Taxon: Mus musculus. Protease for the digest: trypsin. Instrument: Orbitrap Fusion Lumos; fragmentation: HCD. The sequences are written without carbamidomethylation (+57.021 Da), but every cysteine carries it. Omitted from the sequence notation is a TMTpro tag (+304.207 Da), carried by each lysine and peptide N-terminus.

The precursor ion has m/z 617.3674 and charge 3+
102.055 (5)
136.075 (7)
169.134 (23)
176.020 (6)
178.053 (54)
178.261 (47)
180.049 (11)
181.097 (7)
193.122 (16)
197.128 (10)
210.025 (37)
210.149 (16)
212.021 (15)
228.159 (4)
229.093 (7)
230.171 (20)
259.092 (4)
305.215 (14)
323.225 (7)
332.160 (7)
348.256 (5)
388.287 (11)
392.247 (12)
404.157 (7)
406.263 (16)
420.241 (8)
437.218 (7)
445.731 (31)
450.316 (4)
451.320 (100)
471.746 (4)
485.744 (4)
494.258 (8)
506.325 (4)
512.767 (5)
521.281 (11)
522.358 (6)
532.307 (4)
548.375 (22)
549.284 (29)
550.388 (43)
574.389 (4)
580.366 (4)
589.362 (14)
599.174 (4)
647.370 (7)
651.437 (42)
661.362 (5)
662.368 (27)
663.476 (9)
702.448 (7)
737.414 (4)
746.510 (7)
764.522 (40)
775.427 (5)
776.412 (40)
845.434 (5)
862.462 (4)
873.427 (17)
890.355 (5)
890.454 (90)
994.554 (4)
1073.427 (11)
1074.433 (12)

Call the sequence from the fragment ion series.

The precursor ion at m/z 617.3674 carries charge 3+, so its neutral mass is 1849.080 Da.

y ladder from the C-terminus, baseline water + proton = 19.018:
y1 451.320: +432.302 = K(+304.21)
y2 550.388: +99.068 = V
y3 651.437: +101.049 = T
y4 764.522: +113.085 = L/I
Taking the last y ion from MH+ leaves 1085.57 = an unresolved gap

b ions read from the N-terminal end; the starting point is a proton (1.007):
b1 420.241: +419.234 = D with the terminal +304.21
b2 549.284: +129.043 = E
b3 662.368: +113.084 = L/I
b4 776.412: +114.044 = N
b5 890.454: +114.042 = N

From b 890.454, y 764.522 and the neutral mass: 196.12 = maybe P + V; order not shown

Combined: DELNN<gap 196.12>LTVK. These steps give only the mass of each gap. L is written for L/I.

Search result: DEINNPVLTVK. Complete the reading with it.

The gap of 196.12 is PV, calculated 196.121.
The peptide's calculated mass is 1849.081 Da.

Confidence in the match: confident, 99%
Identified fragments: 102.055 (imm(E)), 169.134 (int(PV-28)), 197.128 (int(PV)), 229.093 (int(NN)), 305.215 (cleaved tag), 392.247 (a1), 420.241 (b1), 451.320 (y1), 549.284 (b2), 550.388 (y2), 651.437 (y3), 662.368 (b3), 746.510 (y4-18), 764.522 (y4), 776.412 (b4), 862.462 (a5), 873.427 (b5-17), 890.454 (b5)